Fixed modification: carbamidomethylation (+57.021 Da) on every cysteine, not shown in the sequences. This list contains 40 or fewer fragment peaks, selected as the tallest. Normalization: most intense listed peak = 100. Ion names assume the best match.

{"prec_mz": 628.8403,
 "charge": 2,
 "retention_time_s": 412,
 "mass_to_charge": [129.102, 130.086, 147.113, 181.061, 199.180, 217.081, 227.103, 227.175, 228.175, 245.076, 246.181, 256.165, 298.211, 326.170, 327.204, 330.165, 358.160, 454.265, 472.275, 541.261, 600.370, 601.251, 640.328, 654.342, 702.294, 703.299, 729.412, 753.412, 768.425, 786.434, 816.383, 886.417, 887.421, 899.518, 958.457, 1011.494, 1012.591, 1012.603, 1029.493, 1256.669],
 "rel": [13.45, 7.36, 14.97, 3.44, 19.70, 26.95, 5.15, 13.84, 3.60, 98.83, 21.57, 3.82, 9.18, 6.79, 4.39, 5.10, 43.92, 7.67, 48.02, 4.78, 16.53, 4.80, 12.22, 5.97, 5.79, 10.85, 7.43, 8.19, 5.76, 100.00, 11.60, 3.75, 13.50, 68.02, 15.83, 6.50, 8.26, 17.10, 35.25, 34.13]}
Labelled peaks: 129.10 y_1-H2O, 130.09 y_1-NH3, 147.11 y_1, 217.08 a_2, 227.10 internal-PE, 245.08 b_2, 246.18 y_2, 326.17 internal-PEV, 330.17 a_3, 358.16 b_3, 454.27 y_4-H2O, 472.28 y_4, 600.37 y_5, 729.41 y_6, 768.43 y_7-H2O, 786.43 y_7, 899.52 y_8, 1011.49 b_9, 1012.60 y_9, 1256.67 precursor
Sequence: DELLGEKPEVK
Confidence: 99%
Modified residues: none
Chemical formula: C55H93N13O20
Precursor mass error: +0.1 ppm
Share of listed intensity explained: 74%
Backbone bonds with an ion: 8 of 10
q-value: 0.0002
Precursor neutral mass: 1255.666 Da
Stretches of unproven order: D1-E2, P8-E9
Probable co-eluting peptide: ILAAALTECHR (2+, m/z 627.84): 227.18 b_2, 298.21 b_3, 601.25 y_4, 702.29 y_5, 886.42 y_7

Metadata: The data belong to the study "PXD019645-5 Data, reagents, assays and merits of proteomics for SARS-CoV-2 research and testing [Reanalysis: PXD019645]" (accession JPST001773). Peptides were generated by digestion with trypsin. Acquired on Orbitrap Fusion Lumos.